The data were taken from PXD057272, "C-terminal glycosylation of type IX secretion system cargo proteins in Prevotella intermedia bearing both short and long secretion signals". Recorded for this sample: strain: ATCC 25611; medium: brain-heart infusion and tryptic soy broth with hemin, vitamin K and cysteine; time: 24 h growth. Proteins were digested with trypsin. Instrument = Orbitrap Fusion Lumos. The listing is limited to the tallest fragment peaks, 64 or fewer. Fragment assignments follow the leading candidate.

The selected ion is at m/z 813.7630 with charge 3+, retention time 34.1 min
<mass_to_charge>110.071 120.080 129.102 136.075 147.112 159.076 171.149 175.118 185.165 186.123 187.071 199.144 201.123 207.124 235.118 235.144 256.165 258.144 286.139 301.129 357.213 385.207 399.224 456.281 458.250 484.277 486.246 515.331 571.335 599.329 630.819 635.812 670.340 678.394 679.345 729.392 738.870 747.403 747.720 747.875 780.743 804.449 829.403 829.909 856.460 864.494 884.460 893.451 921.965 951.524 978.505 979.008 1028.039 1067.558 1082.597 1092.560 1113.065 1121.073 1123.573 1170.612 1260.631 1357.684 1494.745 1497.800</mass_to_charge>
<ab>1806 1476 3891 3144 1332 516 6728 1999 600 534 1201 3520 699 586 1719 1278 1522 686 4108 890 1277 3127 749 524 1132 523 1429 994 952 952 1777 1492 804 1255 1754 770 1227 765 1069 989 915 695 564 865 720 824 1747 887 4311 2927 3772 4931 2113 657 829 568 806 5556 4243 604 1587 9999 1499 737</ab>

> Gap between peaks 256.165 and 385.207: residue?
It works out to 129.042, which fits glutamate (E) (residue mass 129.043).

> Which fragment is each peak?
175.118 is y1 +R; 515.331 is y5; 678.394 is y6 +Y; 864.494 is y8 +SV; 951.524 is y9 +S; 1123.573 is y11 +GD; 1260.631 is y12 +H; 630.819 is y12++; 1357.684 is y13 +P; 679.345 is y13++; 1494.745 is y14 +H; 747.875 is y14++; 829.403 is y15++ +Y; 893.451 is y16++ +K; 921.965 is y17++ +G; 978.505 is y18++ +L; 1028.039 is y19++ +V; 1092.560 is y20++ +E; 1121.073 is y21++ +G; 747.720 is y21+++; 1170.612 is y22++ +V; 780.743 is y22+++; 199.144 is b2 +VV; 256.165 is b3 +G; 385.207 is b4 +E; 484.277 is b5 +V; 1082.597 is b10; 670.340 is y13-H2O++; 738.870 is y14-H2O++; 171.149 is a2; 357.213 is a4; 456.281 is a5; 159.076 is internal GE-CO; 186.123 is internal GK; 187.071 is internal GE; 207.124 is internal HP-CO; 235.118 is internal HP; 286.139 is internal VGE; 301.129 is internal YH; 399.224 is internal GEVL; 486.246 is internal GKYH; 110.071 is Imm-H; 136.075 is Imm-Y; 829.909 is y15++ iso1; 979.008 is y18++ iso1

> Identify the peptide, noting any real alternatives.
- VVGEVLGKYHPHGDSSVYGALVR (0.99)